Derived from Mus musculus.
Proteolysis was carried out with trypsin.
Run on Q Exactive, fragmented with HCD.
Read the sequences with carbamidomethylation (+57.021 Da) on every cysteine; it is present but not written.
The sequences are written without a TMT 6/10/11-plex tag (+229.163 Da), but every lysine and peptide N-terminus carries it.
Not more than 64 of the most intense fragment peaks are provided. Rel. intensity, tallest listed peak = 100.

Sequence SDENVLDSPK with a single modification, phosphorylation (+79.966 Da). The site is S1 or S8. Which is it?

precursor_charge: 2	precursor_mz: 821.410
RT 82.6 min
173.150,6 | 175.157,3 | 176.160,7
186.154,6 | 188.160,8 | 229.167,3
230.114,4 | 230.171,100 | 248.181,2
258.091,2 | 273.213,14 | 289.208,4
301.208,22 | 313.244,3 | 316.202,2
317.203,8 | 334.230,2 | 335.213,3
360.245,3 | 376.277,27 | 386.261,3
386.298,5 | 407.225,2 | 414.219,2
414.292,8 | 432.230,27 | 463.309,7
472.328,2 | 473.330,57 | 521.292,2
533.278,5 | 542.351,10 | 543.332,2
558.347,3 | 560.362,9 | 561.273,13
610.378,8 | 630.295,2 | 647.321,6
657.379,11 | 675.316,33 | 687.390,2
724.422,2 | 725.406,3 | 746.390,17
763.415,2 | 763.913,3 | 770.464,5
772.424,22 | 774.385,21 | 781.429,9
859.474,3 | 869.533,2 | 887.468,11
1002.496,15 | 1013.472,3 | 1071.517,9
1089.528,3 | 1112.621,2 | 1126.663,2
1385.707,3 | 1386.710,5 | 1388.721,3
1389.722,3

S8 is the modified position, so the peptide reads SDENVLDS[+79.9663]PK. The ion evidence from b(2) at 432.230, b(4) at 675.316 and b(5) at 774.385 matches a modified S8 and not a modification on S1.

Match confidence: very high, 99%
Annotation:
ion	m/z
y(1)	376.28
y(2)	473.33
b(1)	317.20
b(2)	432.23
b(3)	561.27
b(4)	675.32
b(5)	774.39
b(6)	887.47
b(7)	1002.50
y(3)-H3PO4	542.35
y(4)-H3PO4	657.38
y(5)-H3PO4	770.46
y(6)-H3PO4	869.53
y(8)-H3PO4	1112.62
b(2)-H2O	414.22
b(8)-H3PO4	1071.52
a(1)	289.21
a(3)	533.28
a(4)	647.32
a(5)	746.39
a(6)	859.47
parent-H3PO4²⁺	772.42
intact tag	230.17